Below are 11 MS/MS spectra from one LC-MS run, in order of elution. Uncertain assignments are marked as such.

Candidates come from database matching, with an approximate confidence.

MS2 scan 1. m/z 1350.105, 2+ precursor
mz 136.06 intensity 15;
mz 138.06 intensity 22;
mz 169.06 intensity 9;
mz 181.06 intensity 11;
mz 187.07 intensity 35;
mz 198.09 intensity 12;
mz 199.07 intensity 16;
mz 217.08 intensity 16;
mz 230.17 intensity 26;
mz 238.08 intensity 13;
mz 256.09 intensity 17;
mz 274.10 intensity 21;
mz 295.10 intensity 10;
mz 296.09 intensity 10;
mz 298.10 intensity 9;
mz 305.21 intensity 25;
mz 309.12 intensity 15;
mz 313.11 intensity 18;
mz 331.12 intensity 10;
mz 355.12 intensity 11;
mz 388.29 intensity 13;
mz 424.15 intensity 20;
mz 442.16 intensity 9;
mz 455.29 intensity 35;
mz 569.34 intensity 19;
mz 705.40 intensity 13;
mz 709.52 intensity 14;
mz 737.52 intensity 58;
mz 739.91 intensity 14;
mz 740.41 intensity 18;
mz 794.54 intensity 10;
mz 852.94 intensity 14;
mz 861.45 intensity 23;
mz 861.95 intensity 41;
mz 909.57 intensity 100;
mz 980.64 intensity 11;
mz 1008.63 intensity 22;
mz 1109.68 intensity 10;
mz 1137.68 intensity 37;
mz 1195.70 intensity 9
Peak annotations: 217.08 = y(2)-H2O+ | 256.09 = internal EGS-H2O | 274.10 = internal EGS | 305.21 = whole tag | 331.12 = internal GEGS | 709.52 = a(1)+ | 737.52 = b(1)+ | 794.54 = b(2)+ | 861.45 = b(11)-H3PO4++ | 861.95 = b(11)-H3PO4++ isotope | 909.57 = b(3)+ | 980.64 = a(4)+ | 1008.63 = b(4)+ | 1109.68 = a(5)+ | 1137.68 = b(5)+
Peptide candidates:
  (tmtpro)-K(tmtpro)GDVEGSQS(ph)QDEGEGSGESE, 0.70
  (tmtpro)-K(tmtpro)GDVEGS(ph)QSQDEGEGSGESE, 0.05
  (tmtpro)-K(tmtpro)GDVEGSQSQDEGEGSGES(ph)E, 0.05

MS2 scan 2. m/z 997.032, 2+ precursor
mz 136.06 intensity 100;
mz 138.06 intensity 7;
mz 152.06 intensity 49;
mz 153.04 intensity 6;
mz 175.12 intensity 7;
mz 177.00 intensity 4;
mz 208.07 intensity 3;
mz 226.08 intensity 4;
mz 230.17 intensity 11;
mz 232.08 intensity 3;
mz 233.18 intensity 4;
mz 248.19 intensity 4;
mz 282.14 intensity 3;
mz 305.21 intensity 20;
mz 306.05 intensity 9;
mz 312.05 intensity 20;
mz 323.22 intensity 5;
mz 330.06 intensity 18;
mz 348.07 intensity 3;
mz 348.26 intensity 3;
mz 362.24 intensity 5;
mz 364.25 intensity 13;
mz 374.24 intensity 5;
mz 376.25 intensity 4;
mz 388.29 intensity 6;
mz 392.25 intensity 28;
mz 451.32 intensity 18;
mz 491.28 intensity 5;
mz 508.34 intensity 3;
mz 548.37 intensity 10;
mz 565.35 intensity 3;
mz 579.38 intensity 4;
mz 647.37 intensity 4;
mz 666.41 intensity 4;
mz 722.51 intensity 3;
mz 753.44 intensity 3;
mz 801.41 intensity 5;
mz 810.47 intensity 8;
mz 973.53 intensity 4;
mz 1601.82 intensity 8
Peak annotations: 305.21 = whole tag | 451.32 = y(1)+ | 508.34 = y(2)+ | 579.38 = y(3)+ | 666.41 = y(4)+ | 753.44 = y(5)+
Peptide candidates:
  (tmtpro)-S(ph)S(ph)PK(tmtpro)ASSAGK(tmtpro) via the M+1 peak, 0.55
  (tmtpro)-SS(ph)PK(tmtpro)AS(ph)SAGK(tmtpro) via the M+1 peak, 0.15

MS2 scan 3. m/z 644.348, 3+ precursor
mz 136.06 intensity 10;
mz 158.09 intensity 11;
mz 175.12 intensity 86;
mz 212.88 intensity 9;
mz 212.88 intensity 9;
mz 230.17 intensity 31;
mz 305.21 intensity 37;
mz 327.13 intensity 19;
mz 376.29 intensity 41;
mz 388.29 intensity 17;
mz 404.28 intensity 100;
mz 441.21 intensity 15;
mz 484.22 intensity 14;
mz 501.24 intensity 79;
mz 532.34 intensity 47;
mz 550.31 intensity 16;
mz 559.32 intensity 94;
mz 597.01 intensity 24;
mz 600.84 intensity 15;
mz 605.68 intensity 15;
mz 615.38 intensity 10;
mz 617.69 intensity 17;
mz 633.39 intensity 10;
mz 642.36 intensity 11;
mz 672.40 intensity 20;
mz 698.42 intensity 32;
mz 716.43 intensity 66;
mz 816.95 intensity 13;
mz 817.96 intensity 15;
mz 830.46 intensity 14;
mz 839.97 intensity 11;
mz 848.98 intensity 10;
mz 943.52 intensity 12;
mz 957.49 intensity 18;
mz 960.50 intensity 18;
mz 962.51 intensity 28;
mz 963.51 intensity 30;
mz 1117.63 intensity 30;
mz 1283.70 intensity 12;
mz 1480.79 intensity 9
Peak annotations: 158.09 = y(1)-NH3+ | 175.12 = y(1)+ | 305.21 = whole tag | 327.13 = internal PGGD | 376.29 = a(1)+ | 404.28 = b(1)+ | 484.22 = y(5)-NH3+ | 501.24 = y(5)+ | 532.34 = b(2)+ | 550.31 = y(8)-H2O++ | 559.32 = y(8)++ | 600.84 = y(9)-H3PO4++ | 615.38 = b(3)-H2O+ | 633.39 = b(3)+ | 716.43 = b(4)-H3PO4+ | 1117.63 = y(8)+
Peptide candidates:
  (tmtpro)-VQTT(ph)PSK(tmtpro)PGGDR, 0.99

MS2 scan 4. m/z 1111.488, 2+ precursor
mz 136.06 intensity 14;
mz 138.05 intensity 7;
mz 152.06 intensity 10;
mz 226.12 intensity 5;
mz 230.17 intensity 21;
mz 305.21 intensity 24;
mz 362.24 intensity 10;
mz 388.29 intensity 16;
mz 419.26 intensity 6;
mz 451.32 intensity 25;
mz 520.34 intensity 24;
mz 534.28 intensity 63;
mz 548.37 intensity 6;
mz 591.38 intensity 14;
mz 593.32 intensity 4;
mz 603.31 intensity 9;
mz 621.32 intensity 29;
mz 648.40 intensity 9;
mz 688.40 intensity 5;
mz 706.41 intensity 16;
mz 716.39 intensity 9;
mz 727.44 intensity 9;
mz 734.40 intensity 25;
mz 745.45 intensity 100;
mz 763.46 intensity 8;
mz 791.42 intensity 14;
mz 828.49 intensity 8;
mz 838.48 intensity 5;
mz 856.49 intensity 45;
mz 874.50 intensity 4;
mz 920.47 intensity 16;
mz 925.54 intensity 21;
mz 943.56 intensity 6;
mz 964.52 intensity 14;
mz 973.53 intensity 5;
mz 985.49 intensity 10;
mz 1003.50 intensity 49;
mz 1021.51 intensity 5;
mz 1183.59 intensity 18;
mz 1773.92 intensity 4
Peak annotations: 226.12 = internal PGA | 305.21 = whole tag | 362.24 = b(1)+ | 419.26 = b(2)+ | 451.32 = y(1)+ | 520.34 = y(2)-H3PO4+ | 534.28 = b(3)+ | 591.38 = y(3)-H3PO4+ | 593.32 = a(4)+ | 603.31 = b(4)-H2O+ | 621.32 = b(4)+ | 648.40 = y(4)-H3PO4+ | 706.41 = a(5)+ | 716.39 = b(5)-H2O+ | 734.40 = b(5)+ | 745.45 = y(5)-H3PO4+ | 791.42 = b(6)+ | 920.47 = b(7)+ | 1003.50 = b(8)-H3PO4+
Peptide candidates:
  (tmtpro)-GGDSIGET(ph)PT(ph)PGAS(ph)K(tmtpro), 0.90

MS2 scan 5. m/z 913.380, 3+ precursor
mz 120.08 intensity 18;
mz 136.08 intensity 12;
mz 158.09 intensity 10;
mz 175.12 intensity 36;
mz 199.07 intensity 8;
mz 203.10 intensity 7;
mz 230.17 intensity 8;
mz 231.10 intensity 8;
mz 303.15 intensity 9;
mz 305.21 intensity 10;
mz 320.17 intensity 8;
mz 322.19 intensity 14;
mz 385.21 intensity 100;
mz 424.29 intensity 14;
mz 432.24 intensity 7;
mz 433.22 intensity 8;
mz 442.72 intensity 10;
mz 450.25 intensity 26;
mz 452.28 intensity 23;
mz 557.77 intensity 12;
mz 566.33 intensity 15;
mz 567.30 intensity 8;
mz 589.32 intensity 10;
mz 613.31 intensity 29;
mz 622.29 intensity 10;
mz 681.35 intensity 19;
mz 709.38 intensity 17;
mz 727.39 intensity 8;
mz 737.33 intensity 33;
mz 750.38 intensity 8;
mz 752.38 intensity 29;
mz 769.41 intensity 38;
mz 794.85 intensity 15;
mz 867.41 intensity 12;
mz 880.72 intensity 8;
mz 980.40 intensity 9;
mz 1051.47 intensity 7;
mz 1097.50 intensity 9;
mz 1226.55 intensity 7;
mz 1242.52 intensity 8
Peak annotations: 120.08 = immonium F | 158.09 = y(1)-NH3+ | 175.12 = y(1)+ | 305.21 = whole tag | 322.19 = y(2)+ | 432.24 = internal QFR | 737.33 = y(11)-H3PO4++ | 794.85 = y(12)-H3PO4++ | 1051.47 = b(6)+
Peptide candidates:
  (tmtpro)-EQENMDDT(ph)NS(ph)EQQFRVFR via the M+1 peak, 0.60

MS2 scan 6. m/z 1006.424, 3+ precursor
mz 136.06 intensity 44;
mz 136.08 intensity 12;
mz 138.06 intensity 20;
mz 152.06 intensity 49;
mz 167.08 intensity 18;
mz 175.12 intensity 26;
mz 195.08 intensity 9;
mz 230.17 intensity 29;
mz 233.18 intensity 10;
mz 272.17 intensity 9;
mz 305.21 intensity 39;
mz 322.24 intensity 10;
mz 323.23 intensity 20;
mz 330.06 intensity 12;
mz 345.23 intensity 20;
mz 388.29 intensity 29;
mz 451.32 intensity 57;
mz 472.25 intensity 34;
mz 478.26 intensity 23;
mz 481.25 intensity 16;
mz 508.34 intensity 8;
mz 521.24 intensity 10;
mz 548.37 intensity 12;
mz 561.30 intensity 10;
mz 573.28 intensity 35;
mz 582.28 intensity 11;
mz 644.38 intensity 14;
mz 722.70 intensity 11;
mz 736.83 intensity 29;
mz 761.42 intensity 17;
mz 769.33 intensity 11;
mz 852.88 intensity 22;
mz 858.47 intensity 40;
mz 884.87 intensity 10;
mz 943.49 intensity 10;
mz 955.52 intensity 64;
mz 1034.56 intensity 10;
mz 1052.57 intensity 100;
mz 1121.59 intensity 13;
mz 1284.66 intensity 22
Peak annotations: 136.08 = immonium Y | 175.12 = y(1)+ | 305.21 = whole tag | 345.23 = y(3)+ | 472.25 = b(6)-H3PO4++ | 478.26 = y(9)++ | 521.24 = b(6)++ | 561.30 = y(5)+ | 573.28 = b(8)-H3PO4++ | 644.38 = b(3)-H3PO4+ | 761.42 = y(7)+ | 858.47 = y(8)+ | 943.49 = b(6)-H3PO4+ | 955.52 = y(9)+ | 1034.56 = y(10)-H2O+ | 1052.57 = y(10)+ | 1121.59 = y(11)-H3PO4+ | 1284.66 = y(12)-H3PO4+
Peptide candidates:
  (tmtpro)-NRS(ph)PSDSDM(ox)EDYS(ph)PPPSLSEVAR via the M+1 peak, 0.95
  (tmtpro)-NRSPS(ph)DSDM(ox)EDYS(ph)PPPSLSEVAR via the M+1 peak, 0.05

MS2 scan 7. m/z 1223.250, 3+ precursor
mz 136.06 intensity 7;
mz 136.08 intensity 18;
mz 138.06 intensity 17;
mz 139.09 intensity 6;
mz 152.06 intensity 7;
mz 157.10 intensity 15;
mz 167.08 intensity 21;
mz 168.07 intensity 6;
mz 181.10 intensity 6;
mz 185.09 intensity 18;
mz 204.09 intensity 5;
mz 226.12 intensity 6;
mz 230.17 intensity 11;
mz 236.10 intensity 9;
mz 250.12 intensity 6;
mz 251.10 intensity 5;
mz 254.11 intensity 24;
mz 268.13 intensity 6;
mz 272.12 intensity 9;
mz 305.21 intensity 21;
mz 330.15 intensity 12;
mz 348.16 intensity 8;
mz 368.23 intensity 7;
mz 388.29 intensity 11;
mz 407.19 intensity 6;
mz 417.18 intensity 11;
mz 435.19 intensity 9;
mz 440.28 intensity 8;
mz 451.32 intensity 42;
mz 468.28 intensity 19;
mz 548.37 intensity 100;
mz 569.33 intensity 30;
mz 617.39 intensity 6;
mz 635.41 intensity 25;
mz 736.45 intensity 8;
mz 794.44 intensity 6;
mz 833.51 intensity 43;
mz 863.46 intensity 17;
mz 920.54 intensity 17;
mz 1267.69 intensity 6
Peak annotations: 136.08 = immonium Y | 157.10 = internal PS-CO | 167.08 = internal PS-H2O | 185.09 = internal PS | 226.12 = internal PQ | 251.10 = internal SY | 254.11 = internal PSS-H2O | 272.12 = internal PSS | 305.21 = whole tag | 330.15 = internal PSY-H2O | 348.16 = internal PSY | 435.19 = internal SPSY | 440.28 = a(1)+ | 451.32 = y(1)+ | 468.28 = b(1)+ | 548.37 = y(2)+ | 569.33 = b(2)+ | 617.39 = y(3)-H2O+ | 635.41 = y(3)+ | 736.45 = y(4)+ | 794.44 = b(4)+ | 833.51 = y(5)+ | 863.46 = b(5)-H3PO4+ | 920.54 = y(6)+ | 1267.69 = y(9)+
Peptide candidates:
  (tmtpro)-YTPQS(ph)PTYTPSSPSYSPSSPSYSPTSPK(tmtpro) via the M+1 peak, 0.60
  (tmtpro)-YTPQSPTYT(ph)PSSPSYSPSSPSYSPTSPK(tmtpro) via the M+1 peak, 0.05
  (tmtpro)-YTPQSPTYTPSS(ph)PSYSPSSPSYSPTSPK(tmtpro) via the M+1 peak, 0.05
  (tmtpro)-YTPQSPTYTPSSPSYS(ph)PSSPSYSPTSPK(tmtpro) via the M+1 peak, 0.05

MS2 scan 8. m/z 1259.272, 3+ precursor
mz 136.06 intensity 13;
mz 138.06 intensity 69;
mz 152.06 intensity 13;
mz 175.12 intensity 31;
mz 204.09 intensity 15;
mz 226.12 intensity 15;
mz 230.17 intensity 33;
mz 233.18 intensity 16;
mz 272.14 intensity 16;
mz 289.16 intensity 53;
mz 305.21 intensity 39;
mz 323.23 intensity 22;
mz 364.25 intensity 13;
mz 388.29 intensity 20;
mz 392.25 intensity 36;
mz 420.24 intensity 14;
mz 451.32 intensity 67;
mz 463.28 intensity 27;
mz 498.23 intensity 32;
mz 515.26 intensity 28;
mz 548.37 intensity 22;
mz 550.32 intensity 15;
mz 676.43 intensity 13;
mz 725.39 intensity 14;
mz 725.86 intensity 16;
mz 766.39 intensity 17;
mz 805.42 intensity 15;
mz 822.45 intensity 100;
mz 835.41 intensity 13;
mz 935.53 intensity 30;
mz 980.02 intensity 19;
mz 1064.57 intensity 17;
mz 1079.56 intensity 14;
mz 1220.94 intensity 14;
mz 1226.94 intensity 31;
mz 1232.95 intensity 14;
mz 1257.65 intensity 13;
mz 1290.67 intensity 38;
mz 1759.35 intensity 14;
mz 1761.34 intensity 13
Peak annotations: 175.12 = y(1)+ | 226.12 = internal QP | 272.14 = y(2)-NH3+ | 289.16 = y(2)+ | 305.21 = whole tag | 364.25 = a(1)+ | 392.25 = b(1)+ | 498.23 = y(4)-NH3+ | 515.26 = y(4)+ | 725.39 = y(6)+ | 805.42 = y(7)-NH3+ | 822.45 = y(7)+ | 935.53 = y(8)+ | 980.02 = y(17)++ | 1064.57 = y(9)+ | 1079.56 = y(19)++ | 1290.67 = y(11)+
Peptide candidates:
  (tmtpro)-SPSS(ph)ESEAENVDAQPQSTVRPEEIPPIPENR via the M+2 peak, 0.30
  (tmtpro)-SPS(ph)SESEAENVDAQPQSTVRPEEIPPIPENR via the M+2 peak, 0.25
  (tmtpro)-SPSSES(ph)EAENVDAQPQSTVRPEEIPPIPENR via the M+2 peak, 0.25
  (tmtpro)-S(ph)PSSESEAENVDAQPQSTVRPEEIPPIPENR via the M+2 peak, 0.05

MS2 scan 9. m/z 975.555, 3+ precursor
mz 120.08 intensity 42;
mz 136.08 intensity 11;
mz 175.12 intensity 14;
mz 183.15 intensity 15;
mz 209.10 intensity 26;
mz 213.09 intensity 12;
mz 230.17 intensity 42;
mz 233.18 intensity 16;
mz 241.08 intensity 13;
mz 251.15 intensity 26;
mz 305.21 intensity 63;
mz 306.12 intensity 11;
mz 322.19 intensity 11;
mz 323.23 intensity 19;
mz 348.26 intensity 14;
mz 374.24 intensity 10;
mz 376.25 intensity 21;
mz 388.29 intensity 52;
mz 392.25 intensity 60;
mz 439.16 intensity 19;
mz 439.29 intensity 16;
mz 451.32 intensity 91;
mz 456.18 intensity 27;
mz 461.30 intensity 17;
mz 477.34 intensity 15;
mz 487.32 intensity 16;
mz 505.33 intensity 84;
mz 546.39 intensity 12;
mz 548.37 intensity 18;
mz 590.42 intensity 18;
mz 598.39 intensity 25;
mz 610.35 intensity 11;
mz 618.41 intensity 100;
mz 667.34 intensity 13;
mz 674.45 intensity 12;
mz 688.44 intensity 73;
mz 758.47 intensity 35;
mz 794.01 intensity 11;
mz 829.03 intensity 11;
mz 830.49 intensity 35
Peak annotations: 305.21 = whole tag | 322.19 = internal LHA | 392.25 = b(1)+ | 439.16 = y(4)-H2O+ | 477.34 = a(2)+ | 487.32 = b(2)-H2O+ | 505.33 = b(2)+ | 590.42 = a(3)+ | 618.41 = b(3)+ | 688.44 = b(7)++ | 758.47 = internal PDIK(tmtpro) | 829.03 = b(10)++ | 830.49 = b(5)+
Peptide candidates:
  (tmtpro)-SLIPDIK(tmtpro)PLAGQEAVVDLHADD, 0.65

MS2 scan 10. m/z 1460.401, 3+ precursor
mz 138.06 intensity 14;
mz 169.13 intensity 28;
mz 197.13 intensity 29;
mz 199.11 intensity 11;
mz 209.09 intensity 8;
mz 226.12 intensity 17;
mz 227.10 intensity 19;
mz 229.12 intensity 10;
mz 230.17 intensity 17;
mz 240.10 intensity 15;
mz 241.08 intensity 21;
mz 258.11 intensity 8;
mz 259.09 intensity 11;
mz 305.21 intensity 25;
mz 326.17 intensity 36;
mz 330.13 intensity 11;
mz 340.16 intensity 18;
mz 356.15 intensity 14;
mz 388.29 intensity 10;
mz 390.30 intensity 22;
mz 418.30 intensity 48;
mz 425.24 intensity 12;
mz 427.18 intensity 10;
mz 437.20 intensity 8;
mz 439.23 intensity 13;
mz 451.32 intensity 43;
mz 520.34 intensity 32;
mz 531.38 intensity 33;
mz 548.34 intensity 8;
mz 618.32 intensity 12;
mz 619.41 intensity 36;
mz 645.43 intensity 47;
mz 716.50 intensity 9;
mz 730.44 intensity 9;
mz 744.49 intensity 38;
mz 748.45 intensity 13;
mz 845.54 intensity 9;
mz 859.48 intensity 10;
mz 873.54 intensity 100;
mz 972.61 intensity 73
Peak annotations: 169.13 = internal VP-CO | 197.13 = internal VP | 199.11 = internal EP-CO | 209.09 = internal EP-H2O | 226.12 = internal PQ | 227.10 = internal EP | 229.12 = internal VE | 240.10 = internal EQ-H2O | 241.08 = internal EE-H2O | 258.11 = internal EQ | 259.09 = internal EE | 305.21 = whole tag | 326.17 = internal EVP | 330.13 = internal EEA | 340.16 = internal PQN | 356.15 = internal EPE | 390.30 = a(1)+ | 418.30 = b(1)+ | 425.24 = internal VEVP | 427.18 = internal AEPE | 439.23 = internal VPQN | 451.32 = y(1)+ | 520.34 = y(2)-H3PO4+ | 531.38 = b(2)+ | 618.32 = y(2)+ | 619.41 = y(3)-H3PO4+ | 645.43 = b(3)+ | 716.50 = a(4)+ | 744.49 = b(4)+ | 748.45 = y(4)-H3PO4+ | 845.54 = a(5)+ | 873.54 = b(5)+ | 972.61 = b(6)+
Peptide candidates:
  (tmtpro)-LLNVEVPQNVGLEQEPVEVAEPEEAEEEQEVS(ph)K(tmtpro) via the M+1 peak, 0.85

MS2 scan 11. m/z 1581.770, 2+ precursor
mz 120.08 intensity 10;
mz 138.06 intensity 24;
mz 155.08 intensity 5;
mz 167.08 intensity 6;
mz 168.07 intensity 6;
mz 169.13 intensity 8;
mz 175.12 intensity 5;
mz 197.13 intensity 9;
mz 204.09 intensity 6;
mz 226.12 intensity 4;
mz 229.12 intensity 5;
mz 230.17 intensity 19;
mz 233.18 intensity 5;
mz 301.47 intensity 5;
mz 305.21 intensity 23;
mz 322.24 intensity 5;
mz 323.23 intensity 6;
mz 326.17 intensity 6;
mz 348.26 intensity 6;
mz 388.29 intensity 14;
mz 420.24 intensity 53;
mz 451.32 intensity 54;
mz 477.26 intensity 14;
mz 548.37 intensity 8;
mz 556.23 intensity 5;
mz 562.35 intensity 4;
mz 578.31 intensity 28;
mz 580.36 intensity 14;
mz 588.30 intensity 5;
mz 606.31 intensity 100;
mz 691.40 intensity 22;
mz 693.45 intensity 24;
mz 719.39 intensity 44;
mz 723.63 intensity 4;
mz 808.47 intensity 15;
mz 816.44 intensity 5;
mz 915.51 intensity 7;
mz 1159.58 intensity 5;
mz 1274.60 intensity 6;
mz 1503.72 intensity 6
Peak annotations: 169.13 = internal PV-CO | 197.13 = internal PV | 229.12 = internal VE | 305.21 = whole tag | 326.17 = internal PVE | 420.24 = b(1)+ | 451.32 = y(1)+ | 477.26 = b(2)+ | 556.23 = internal PVEDD | 562.35 = y(2)-H2O+ | 578.31 = a(3)+ | 580.36 = y(2)+ | 588.30 = b(3)-H2O+ | 606.31 = b(3)+ | 691.40 = a(4)+ | 693.45 = y(3)+ | 719.39 = b(4)+ | 808.47 = y(4)+ | 816.44 = b(5)+ | 915.51 = b(6)+ | 1159.58 = b(8)+ | 1274.60 = b(9)+
Peptide candidates:
  (tmtpro)-DGELPVEDDIDLS(ph)DVELDDLEK(tmtpro) via the M+1 peak, 0.99

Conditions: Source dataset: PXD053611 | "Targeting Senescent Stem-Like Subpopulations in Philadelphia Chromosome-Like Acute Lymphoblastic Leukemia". The origin of the sample is Mus musculus. The study looks for mechanisms of therapeutic escape in CRLF2-rearranged Ph-like acute lymphoblastic leukemia patient-derived xenografts treated in vivo with the JAK inhibitor ruxolitinib. Leukemia cells harvested at five treatment timepoints from two xenograft models were combined in one TMT16 phosphoproteomics pool. The pool was fractionated, and each run is one fraction. Cells were lysed, digested, desalted and labelled with TMT16, then pooled. The pool was separated by high-pH HPLC into 40 fractions concatenated to 20. Phosphopeptides were enriched with TiO2 and analysed on a Q Exactive HF. Conditions of this sample: run type: fraction series; material: leukemia cells from xenograft; health: CRLF2-rearranged Ph-like B-cell acute lymphoblastic leukemia; treatment: ruxolitinib in vivo; extract: TiO2 phosphopeptide enrichment; mixed channels: ruxolitinib 0, 3, 7, 28, 56 days in two xenograft models; fraction: 7. Protease for the digest: trypsin. Instrument: Q Exactive HF, HCD.